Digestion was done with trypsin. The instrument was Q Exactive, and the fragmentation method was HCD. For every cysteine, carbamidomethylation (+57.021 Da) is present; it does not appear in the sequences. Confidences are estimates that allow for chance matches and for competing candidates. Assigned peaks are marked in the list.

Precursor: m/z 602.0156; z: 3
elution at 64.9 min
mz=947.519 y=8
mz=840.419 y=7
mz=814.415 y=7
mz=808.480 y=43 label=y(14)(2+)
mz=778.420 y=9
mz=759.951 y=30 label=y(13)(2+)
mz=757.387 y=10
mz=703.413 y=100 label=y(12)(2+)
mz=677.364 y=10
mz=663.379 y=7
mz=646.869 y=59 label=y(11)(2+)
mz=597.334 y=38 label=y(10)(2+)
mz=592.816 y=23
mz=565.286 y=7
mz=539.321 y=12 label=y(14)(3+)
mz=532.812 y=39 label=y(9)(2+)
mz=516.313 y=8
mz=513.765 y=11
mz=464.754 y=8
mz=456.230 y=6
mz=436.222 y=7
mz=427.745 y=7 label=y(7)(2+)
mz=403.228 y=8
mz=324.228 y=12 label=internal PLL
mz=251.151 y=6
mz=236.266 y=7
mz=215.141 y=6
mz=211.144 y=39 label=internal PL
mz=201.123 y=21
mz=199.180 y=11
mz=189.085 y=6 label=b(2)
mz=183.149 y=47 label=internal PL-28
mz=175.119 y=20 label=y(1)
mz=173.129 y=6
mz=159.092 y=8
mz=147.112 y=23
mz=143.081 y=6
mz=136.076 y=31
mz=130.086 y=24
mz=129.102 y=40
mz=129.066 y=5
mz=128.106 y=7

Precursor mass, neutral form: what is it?
The m/z less the proton mass (1.00728), all multiplied by 3, is 1803.025 Da.

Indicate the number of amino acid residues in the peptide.
Residue count: 16.

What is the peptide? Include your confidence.
STPLLVEPLPESPLRR
Reliability: confident, 99%